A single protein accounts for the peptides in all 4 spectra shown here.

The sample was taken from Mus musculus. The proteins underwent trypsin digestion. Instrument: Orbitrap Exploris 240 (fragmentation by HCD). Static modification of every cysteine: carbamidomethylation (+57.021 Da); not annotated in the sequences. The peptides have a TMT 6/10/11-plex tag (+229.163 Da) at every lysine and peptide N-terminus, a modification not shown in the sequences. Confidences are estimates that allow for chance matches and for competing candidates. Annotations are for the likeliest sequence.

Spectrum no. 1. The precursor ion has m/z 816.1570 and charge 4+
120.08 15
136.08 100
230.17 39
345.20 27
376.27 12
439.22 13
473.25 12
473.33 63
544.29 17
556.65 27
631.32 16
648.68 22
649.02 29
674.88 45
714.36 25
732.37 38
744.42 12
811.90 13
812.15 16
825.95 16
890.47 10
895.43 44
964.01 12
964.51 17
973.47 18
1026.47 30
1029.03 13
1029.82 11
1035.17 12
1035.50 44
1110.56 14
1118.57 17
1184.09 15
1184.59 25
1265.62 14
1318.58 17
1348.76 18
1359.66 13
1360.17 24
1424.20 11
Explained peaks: {"y1 +K": 376.27, "y2 +P": 473.33, "y10": 1348.76, "y10 2+": 674.88, "y12 3+ +YR": 556.65, "y14 3+ +FE": 648.68, "y16 2+ +YE": 1118.57, "y17 2+ +M": 1184.09, "y18 2+ +Y": 1265.62, "y20 2+ +ST": 1359.66, "b1 +D": 345.20, "b3 +AG": 473.25, "b4 +A": 544.29, "b5 +S": 631.32, "b6 +T": 732.37, "b7 +Y": 895.43, "b8 +M": 1026.47, "b10 +YE": 1318.58, "y11-NH3 2+": 744.42, "y12-NH3 2+": 825.95, "y13-NH3 2+": 890.47, "y14-NH3 2+": 964.01, "b6-H2O": 714.36, "p-NH3 4+": 811.90, "F immonium": 120.08, "Y immonium": 136.08, "tag ion": 230.17, "y14 3+ iso1": 649.02, "p-NH3 4+ iso1": 812.15, "y14-NH3 2+ iso1": 964.51, "y17 2+ iso1": 1184.59, "y20 2+ iso1": 1360.17}
Candidate peptides: {"DAGASTYMYEFEYRPSFVSAMRPK": "almost certain, 99%"}

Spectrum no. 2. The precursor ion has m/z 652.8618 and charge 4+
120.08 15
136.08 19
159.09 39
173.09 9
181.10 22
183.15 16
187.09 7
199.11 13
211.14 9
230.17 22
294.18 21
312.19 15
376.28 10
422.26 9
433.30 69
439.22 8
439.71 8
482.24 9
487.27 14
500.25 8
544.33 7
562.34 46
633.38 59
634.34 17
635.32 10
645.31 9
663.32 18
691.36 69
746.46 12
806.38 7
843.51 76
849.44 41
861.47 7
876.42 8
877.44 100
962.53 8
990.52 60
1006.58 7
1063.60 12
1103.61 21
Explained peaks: {"y1 +K": 376.28, "y2 +G": 433.30, "y3 +E": 562.34, "y4 +A": 633.38, "y5 +L": 746.46, "y6 +P": 843.51, "y6 2+": 422.26, "y7 +Y": 1006.58, "y8 +G": 1063.60, "b2 +QE": 487.27, "b3 +F": 634.34, "b4 +G": 691.36, "b5 +W": 877.44, "b6 +I": 990.52, "b7 +I": 1103.61, "y3-H2O": 544.33, "a5": 849.44, "a6": 962.53, "internal-PT-H2O": 181.10, "internal-IP-CO": 183.15, "internal-PT": 199.11, "internal-IP": 211.14, "internal-IPT-H2O": 294.18, "internal-IPT": 312.19, "internal-PTLMG": 500.25, "internal-PTLMGY": 663.32, "F immonium": 120.08, "Y immonium": 136.08, "W immonium": 159.09, "tag ion": 230.17}
Candidate peptides: {"QEFGWIIPTLMGYPLAEGK": "almost certain, 99%"}

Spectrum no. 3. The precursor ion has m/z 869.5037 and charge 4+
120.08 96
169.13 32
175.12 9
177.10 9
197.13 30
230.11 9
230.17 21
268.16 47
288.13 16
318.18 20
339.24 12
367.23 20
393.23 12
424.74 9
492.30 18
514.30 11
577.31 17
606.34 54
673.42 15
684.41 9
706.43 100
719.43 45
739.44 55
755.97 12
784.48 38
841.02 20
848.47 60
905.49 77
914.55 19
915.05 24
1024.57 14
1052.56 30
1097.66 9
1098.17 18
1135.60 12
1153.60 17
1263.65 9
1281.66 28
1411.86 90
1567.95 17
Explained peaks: {"y1 +R": 175.12, "y7": 739.44, "y11": 1411.86, "y11 2+": 706.43, "y12 2+ +V": 755.97, "y13 +G": 1567.95, "y13 2+": 784.48, "y14 2+ +L": 841.02, "y15 2+ +F": 914.55, "y19 2+": 1097.66, "b1 +Y": 393.23, "b2 +V": 492.30, "b3 +N": 606.34, "b4 +L": 719.43, "b5 +E": 848.47, "b6 +G": 905.49, "b7 +F": 1052.56, "b8 +T": 1153.60, "b9 +Q": 1281.66, "b8-H2O": 1135.60, "b9-H2O": 1263.65, "a7": 1024.57, "internal-PV-CO": 169.13, "internal-PV": 197.13, "internal-TQ": 230.11, "internal-PVA": 268.16, "internal-AVF": 318.18, "internal-PVAV": 367.23, "internal-PVAVF": 514.30, "internal-PFAK": 673.42, "F immonium": 120.08, "tag ion": 230.17, "y15 2+ iso1": 915.05, "y19 2+ iso1": 1098.17}
Candidate peptides: {"YVNLEGFTQPVAVFLGVPFAKPPLGSLR": "almost certain, 99%"}

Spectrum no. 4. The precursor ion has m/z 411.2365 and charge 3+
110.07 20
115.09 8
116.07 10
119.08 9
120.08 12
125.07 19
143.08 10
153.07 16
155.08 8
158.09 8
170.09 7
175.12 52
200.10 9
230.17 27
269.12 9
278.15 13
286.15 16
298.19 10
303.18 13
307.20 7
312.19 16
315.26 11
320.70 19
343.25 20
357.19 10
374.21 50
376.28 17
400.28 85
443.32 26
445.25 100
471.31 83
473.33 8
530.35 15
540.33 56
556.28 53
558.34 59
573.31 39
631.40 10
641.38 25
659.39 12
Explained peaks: {"y1 +R": 175.12, "y2 +Q": 303.18, "y3 +A": 374.21, "y4 +A": 445.25, "y5 +Q": 573.31, "b1 +I": 343.25, "b2 +G": 400.28, "b3 +A": 471.31, "b4 +S": 558.34, "b5 +T": 659.39, "y1-NH3": 158.09, "y2-NH3": 286.15, "y3-NH3": 357.19, "y5-NH3": 556.28, "b4-H2O": 540.33, "b5-H2O": 641.38, "a1": 315.26, "a3": 443.32, "a4": 530.35, "a5": 631.40, "internal-AA-CO": 115.09, "internal-AA": 143.08, "internal-QA": 200.10, "tag ion": 230.17}
Candidate peptides: {"IGASTQAAQR": "almost certain, 99%"}

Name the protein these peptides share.
Carboxylesterase 1D (Ces1d, Q8VCT4).

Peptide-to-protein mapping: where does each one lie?
YVNLEGFTQPVAVFLGVPFAKPPLGSLR (37-64), QEFGWIIPTLMGYPLAEGK (352-370), DAGASTYMYEFEYRPSFVSAMRPK (437-460), IGASTQAAQR (527-536).

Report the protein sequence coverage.
Together they cover 81 out of 565 residues (14%).